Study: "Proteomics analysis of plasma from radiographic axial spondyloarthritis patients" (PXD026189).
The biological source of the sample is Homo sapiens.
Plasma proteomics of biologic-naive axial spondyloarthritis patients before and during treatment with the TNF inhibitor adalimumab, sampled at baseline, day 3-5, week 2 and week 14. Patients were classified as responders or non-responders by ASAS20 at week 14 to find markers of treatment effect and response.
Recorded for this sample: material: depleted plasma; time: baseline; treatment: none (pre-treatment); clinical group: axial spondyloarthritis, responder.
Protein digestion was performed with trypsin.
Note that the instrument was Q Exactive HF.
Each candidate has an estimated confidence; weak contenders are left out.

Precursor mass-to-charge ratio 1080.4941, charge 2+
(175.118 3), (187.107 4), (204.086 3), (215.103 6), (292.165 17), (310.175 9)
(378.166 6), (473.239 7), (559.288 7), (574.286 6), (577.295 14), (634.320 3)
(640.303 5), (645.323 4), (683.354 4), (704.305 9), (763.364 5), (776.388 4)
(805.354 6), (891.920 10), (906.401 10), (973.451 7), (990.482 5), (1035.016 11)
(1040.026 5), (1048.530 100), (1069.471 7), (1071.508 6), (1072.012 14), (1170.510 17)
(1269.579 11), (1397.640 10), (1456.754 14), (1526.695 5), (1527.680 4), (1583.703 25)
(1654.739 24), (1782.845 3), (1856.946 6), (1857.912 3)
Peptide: DVYKAGEQVTYTC[+57.0215]ATYYK
Certainty: fairly high
Runners-up: none close
Modified residues: carbamidomethylation on C13
Elemental formula: C97H142N22O32S
Monoisotopic mass: 2158.9881 Da
Precursor mass error: -6.7 ppm
Matched intensity: 53%
Cleavages seen: 15 of 17
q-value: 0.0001
Protein: Complement factor H (CFH, P08603)
Taxon: Homo sapiens
Measured neutral mass: 2158.974 Da
Residues the ladder does not order: D1-V2, Y17-K18
Peak annotations: 187.107 [a2+], 215.103 [b2+], 292.165 [y2-H2O+], 310.175 [y2+], 378.166 [b3+], 473.239 [y3+], 559.288 [b5-H2O+], 574.286 [y4+], 577.295 [b5+], 634.320 [b6+], 645.323 [y5+], 763.364 [b7+], 805.354 [y6+], 891.920 [y15++], 906.401 [y7+], 973.451 [y16++], 990.482 [b9+], 1069.471 [y8+], 1170.510 [y9+], 1269.579 [y10+], 1397.640 [y11+], 1583.703 [y13+], 1654.739 [y14+], 1782.845 [y15+]